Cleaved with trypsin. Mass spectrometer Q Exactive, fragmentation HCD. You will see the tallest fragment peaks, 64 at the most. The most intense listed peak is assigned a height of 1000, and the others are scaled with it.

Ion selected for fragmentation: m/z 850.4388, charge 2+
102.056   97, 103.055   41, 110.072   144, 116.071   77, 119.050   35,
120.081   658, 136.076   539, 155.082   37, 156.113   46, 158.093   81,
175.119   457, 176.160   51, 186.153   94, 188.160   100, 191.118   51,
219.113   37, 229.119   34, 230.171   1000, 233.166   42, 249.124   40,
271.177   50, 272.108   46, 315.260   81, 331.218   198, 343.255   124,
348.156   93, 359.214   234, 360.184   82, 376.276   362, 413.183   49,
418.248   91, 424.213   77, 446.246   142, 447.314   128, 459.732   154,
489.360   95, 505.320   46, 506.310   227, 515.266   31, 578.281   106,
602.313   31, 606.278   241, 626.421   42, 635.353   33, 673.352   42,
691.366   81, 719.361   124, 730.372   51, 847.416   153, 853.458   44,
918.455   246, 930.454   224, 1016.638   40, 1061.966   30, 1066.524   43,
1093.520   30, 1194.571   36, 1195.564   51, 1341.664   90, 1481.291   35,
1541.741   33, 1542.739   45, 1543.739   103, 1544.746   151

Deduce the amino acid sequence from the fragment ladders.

Precursor m/z = 850.4388, charge = 2+, neutral mass = 1698.863 Da.

The y-ion series, read from the C-terminus, with a start of 19.018 (water plus a proton):
y1 175.119: +156.101 = R
y(n) 506.310: +331.191 = a gap, left open
y(n) 635.353: +129.043 = E
y(n) 853.458: +218.105 = possibly A + F
y(n) 1341.664: +488.206 = a gap, left open
Gap from the last y ion to MH+: 358.21 = E with the terminal +229.16

Reading from the N-terminal end, the b series starts at a proton (1.007):
b1 359.214: +358.207 = E with the terminal +229.16
b2 446.246: +87.032 = S
b3 606.278: +160.032 = C(+57.02)
b4 719.361: +113.083 = L/I
b5 847.416: +128.055 = Q
b6 918.455: +71.039 = A
b8 1194.571: +276.116 = possibly E + F

Given the precursor mass, the b ion at 918.455 and the y ion at 635.353 break bonds that are 147.07 apart: F

Reading, N- to C-terminus: [TMT6plex]-ESC[Carbamidomethyl]LQAFE<331.191>R (unresolved stretches are given as masses). Each L may be isoleucine.

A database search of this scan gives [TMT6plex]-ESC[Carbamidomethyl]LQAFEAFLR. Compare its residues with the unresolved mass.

331.191 = AFL (calculated 331.190)
The whole peptide comes to 1698.860 Da, against 1698.863 measured.

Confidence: 99%
Peak identities:
ion	m/z
imm E	102.056
imm F	120.081
y(1)-17	158.093
y(1)	175.119
tag ion	230.171
y(2)-17	271.177
a(1)	331.218
int. AFE	348.156
b(1)	359.214
a(2)	418.248
b(2)	446.246
y(4)	506.310
a(3)	578.281
b(3)	606.278
y(5)	635.353
a(4)	691.366
b(4)	719.361
b(5)	847.416
y(7)	853.458
b(6)	918.455
b(8)	1194.571
b(8) 13C	1195.564
y(11)	1341.664